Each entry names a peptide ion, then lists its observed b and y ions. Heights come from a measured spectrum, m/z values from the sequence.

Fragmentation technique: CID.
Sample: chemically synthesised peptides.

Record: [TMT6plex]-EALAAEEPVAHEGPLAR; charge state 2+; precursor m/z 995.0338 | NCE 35
359.213  21 b1
430.250  31 b2
456.293  4 y4
513.314  43 y5
543.334  43 b3
614.371  46 b4
642.357  8 y6
674.359  2 b11^2
685.408  33 b5
738.880  4 b12^2
767.391  4 b13^2
779.416  18 y7
780.412  6 y15^2
814.451  48 b6
815.931  15 y16^2
850.453  17 y8
872.459  9 b15^2
907.978  9 b16^2
943.493  77 b7
949.521  4 y9
1040.546  5 b8
1046.574  100 y10
1139.615  12 b9
1175.617  37 y11
1210.652  14 b10
1304.659  29 y12
1347.711  9 b11
1375.696  37 y13
1446.734  36 y14
1476.753  22 b12
1533.775  3 b13
1559.818  11 y15
1630.855  12 y16
1814.949  5 b16

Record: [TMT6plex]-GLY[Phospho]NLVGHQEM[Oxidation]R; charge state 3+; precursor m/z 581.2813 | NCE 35
175.119  2 y1
287.192  1 b1
322.154  26 y2
358.661  20 y5^2
387.172  40 y6^2
400.276  7 b2
436.706  23 y7^2
451.197  9 y3
493.248  3 y8^2
550.269  5 y9^2
643.305  4 b3
646.323  21 b9^2
671.784  2 y10^2
710.845  100 b10^2
716.314  12 y5
728.326  2 y11^2
757.348  53 b4
773.336  58 y6
784.362  17 b11^2
870.432  53 b5
872.404  14 y7
969.501  41 b6
1026.522  18 b7

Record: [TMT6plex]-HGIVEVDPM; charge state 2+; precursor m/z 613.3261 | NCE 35
247.111  47 y2
362.138  18 y3
367.229  2 b1
383.226  5 b5^2
424.251  3 b2
432.761  4 b6^2
490.274  37 b7^2
537.335  7 b3
538.801  20 b8^2
590.249  8 y5
636.403  7 b4
689.317  2 y6
765.446  9 b5
859.423  1 y8
864.514  33 b6
979.541  100 b7

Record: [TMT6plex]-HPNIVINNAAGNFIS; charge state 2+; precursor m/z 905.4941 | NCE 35
367.229  6 b1
509.306  1 b7^2
566.327  4 b8^2
578.325  2 b3
601.846  9 b9^2
637.364  4 b10^2
665.875  4 b11^2
691.409  8 b4
722.897  16 b12^2
790.477  17 b5
793.384  1 y8
796.431  100 b13^2
852.973  37 b14^2
1017.604  5 b7
1020.511  2 y10
1131.647  4 b8
1202.684  8 b9
1273.721  8 b10
1330.743  2 b11
1443.759  2 y14
1444.786  2 b12

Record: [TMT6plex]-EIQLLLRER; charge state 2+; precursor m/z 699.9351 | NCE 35
287.177  3 y4^2
304.162  10 y2
343.719  24 y5^2
359.213  45 b1
400.261  10 y6^2
460.263  7 y3
472.297  24 b2
520.832  72 y8^2
548.358  41 b7^2
573.347  10 y4
600.355  41 b3
612.879  93 b8^2
686.431  24 y5
713.440  31 b4
799.515  14 y6
826.524  45 b5
927.573  17 y7
939.608  28 b6
1040.657  34 y8
1095.709  14 b7
1224.751  100 b8

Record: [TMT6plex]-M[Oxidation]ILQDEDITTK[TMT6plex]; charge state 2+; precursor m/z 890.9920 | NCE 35
578.371  25 y3
691.455  100 y4
702.893  75 y10^2
846.459  50 b5
935.525  75 y6
1050.552  25 y7
1090.529  50 b7
1291.694  25 y9

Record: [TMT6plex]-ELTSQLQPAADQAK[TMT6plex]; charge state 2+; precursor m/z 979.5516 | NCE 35
359.213  6 b1
376.276  10 y1
447.313  6 y2
472.297  10 b2
529.296  3 y8^2
573.345  10 b3
575.371  35 y3
660.377  8 b4
690.398  10 y4
761.435  11 y5
788.435  35 b5
832.473  5 y6
901.519  44 b6
929.525  100 y7
1029.578  95 b7
1057.584  15 y8
1126.631  2 b8
1170.668  22 y9
1197.668  7 b9
1268.705  6 b10
1298.727  6 y10
1383.732  29 b11
1385.759  15 y11
1486.806  10 y12
1511.790  4 b12
1582.827  6 b13
1599.890  7 y13

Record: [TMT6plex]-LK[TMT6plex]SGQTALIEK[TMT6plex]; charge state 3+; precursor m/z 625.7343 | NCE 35
343.254  3 b1
350.760  2 b2^2
376.276  22 y1
394.276  3 b3^2
422.786  4 b4^2
486.816  31 b5^2
505.318  47 y2
516.319  1 y7^2
537.340  42 b6^2
572.858  100 b7^2
588.345  3 y9^2
618.402  24 y3
629.400  36 b8^2
685.942  48 b9^2
700.512  2 b2
731.486  28 y4
750.464  16 b10^2
766.974  4 y10^2
787.544  1 b3
802.524  13 y5
844.566  2 b4
903.571  9 y6
972.624  3 b5
1073.672  1 b6
1088.651  1 y8
1144.709  2 b7
1175.683  1 y9
1257.793  2 b8
1370.877  1 b9

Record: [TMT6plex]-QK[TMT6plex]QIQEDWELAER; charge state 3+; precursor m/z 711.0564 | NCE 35
304.162  1 y2
358.229  13 b1
375.199  4 y3
422.276  24 b3^2
478.818  26 b4^2
488.283  21 y4
542.848  29 b5^2
607.369  27 b6^2
617.325  8 y5
664.882  100 b7^2
715.487  2 b2
757.922  23 b8^2
803.405  60 y6
822.443  88 b9^2
843.545  3 b3
878.985  40 b10^2
887.470  18 y12^2
914.504  25 b11^2
918.432  13 y7
956.629  5 b4
979.025  48 b12^2
1047.474  12 y8
1084.688  1 b5
1175.533  11 y9
1288.617  4 y10
1328.757  2 b7
1416.675  2 y11

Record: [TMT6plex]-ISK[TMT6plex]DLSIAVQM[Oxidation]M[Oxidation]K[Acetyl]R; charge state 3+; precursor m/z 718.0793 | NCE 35
343.254  5 b1
345.224  3 y2
384.181  1 y5^2
394.276  4 b3^2
430.286  1 b2
433.715  2 y6^2
451.789  100 b4^2
492.260  4 y3
508.331  18 b5^2
525.775  1 y8^2
551.847  24 b6^2
608.389  30 b7^2
625.833  2 y10^2
639.295  6 y4
643.908  49 b8^2
683.347  4 y11^2
693.442  25 b9^2
757.471  19 b10^2
767.354  7 y5
830.989  8 b11^2
861.976  2 y12^2
866.422  7 y6
902.571  2 b4
904.507  2 b12^2
905.492  12 y13^2
937.459  9 y7
989.560  8 b13^2
1015.655  1 b5
1050.543  2 y8
1102.687  2 b6
1137.575  4 y9
1215.771  1 b7
1250.660  9 y10
1286.808  2 b8
1385.877  1 b9

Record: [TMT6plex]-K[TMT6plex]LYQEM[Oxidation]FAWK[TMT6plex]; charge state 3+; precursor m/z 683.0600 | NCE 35
376.276  33 y1
432.291  17 b3^2
496.321  33 b4^2
560.842  67 b5^2
562.355  83 y2
633.392  50 y3
634.360  83 b6^2
707.894  50 b7^2
743.412  100 b8^2
780.461  33 y4
836.452  17 b9^2

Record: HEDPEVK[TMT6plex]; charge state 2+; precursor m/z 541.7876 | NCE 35
267.109  21 b2
351.223  6 y4^2
376.276  20 y1
382.136  49 b3
408.737  3 y5^2
473.258  3 y6^2
475.344  11 y2
479.188  16 b4
604.387  2 y3
608.231  2 b5
701.440  100 y4
707.299  7 b6
816.466  38 y5
945.509  10 y6

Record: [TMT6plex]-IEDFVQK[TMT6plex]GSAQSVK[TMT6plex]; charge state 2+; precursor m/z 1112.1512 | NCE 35
343.254  6 b1
376.276  42 y1
472.297  14 b2
475.344  17 y2
562.376  24 y3
587.324  91 b3
631.895  8 y8^2
659.892  4 b7^2
688.403  4 b8^2
690.435  15 y4
695.925  16 y9^2
731.919  5 b9^2
734.392  34 b4
745.459  6 y10^2
761.472  22 y5
767.438  3 b10^2
818.993  100 y11^2
831.467  18 b11^2
833.461  32 b5
848.504  13 y6
874.983  26 b12^2
876.506  18 y12^2
905.525  72 y7
924.517  35 b13^2
941.028  22 y13^2
961.519  27 b6
1262.783  48 y8
1318.777  32 b7
1375.799  13 b8
1390.842  27 y9
1462.831  14 b9
1489.910  14 y10
1533.868  15 b10
1636.979  46 y11
1661.926  18 b11
1748.958  9 b12
1752.006  9 y12
1848.027  20 b13
1881.048  9 y13